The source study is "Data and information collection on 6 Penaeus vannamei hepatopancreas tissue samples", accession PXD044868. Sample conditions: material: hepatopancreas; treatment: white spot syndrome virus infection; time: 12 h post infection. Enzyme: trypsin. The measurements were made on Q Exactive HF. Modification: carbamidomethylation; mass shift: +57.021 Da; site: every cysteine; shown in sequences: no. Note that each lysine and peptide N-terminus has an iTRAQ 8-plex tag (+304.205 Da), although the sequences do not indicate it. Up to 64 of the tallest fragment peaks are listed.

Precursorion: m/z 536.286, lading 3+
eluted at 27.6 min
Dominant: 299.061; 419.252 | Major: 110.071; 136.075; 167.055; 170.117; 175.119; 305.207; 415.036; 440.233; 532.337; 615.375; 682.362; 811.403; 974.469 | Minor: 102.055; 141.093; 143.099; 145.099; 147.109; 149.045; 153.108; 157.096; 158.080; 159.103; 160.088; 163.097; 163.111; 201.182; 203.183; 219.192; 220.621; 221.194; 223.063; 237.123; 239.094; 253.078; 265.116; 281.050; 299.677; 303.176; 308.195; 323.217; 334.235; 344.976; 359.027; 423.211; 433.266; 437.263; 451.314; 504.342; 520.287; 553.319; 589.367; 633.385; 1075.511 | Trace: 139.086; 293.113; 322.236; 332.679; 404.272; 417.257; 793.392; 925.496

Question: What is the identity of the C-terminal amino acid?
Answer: Arginine (R)

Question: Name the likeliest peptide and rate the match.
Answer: NLTYEELHQR
Confidence: 0.99

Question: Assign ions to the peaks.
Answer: {"102.055": "Imm-E", "110.071": "Imm-H", "136.075": "Imm-Y", "175.119": "y1+", "220.621": "y3++", "303.176": "y2+", "332.679": "y5-H2O++", "419.252": "b1+", "423.211": "y3-NH3+", "440.233": "y3+", "504.342": "a2+", "532.337": "b2+", "553.319": "y4+", "615.375": "b3-H2O+", "633.385": "b3+", "682.362": "y5+", "793.392": "y6-H2O+", "811.403": "y6+", "925.496": "b5+", "974.469": "y7+", "1075.511": "y8+"}